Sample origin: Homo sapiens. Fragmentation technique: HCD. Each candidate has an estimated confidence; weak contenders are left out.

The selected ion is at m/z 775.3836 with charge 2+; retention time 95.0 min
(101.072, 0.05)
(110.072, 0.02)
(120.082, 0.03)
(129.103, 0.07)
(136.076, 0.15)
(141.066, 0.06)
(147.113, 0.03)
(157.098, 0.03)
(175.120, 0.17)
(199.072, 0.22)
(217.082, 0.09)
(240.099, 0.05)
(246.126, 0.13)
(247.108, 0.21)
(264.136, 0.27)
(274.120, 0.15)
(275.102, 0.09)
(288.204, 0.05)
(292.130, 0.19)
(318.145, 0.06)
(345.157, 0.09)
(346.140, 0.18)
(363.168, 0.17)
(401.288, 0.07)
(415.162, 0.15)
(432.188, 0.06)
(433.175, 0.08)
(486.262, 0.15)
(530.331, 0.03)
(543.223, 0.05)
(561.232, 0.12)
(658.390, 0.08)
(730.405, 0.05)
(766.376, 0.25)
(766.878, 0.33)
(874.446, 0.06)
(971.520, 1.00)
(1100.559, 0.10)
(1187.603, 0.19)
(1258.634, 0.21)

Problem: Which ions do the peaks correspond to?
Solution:
175.120: y1 +R
288.204: y2 +L
401.288: y3 +L
530.331: y4 +E
658.390: y5 +Q
971.520: y8 +PSE
486.262: y8 2+
1100.559: y9 +E
1187.603: y10 +S
1258.634: y11 +A
292.130: b2 +QY
363.168: b3 +A
274.120: b2-H2O
275.102: b2-NH3
345.157: b3-H2O
346.140: b3-NH3
432.188: b4-H2O
433.175: b4-NH3
561.232: b5-H2O
101.072: a1
264.136: a2
766.376: precursor-H2O 2+
199.072: int SE-H2O
217.082: int SE
136.076: imm. Y
766.878: precursor-H2O 2+ iso1

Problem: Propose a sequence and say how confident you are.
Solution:
  QYASEPSEQELLR (0.99)

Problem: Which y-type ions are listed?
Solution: y1, y2, y3, y4, y5, y8, y9, y10 and y11.

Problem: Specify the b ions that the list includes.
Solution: b2 and b3.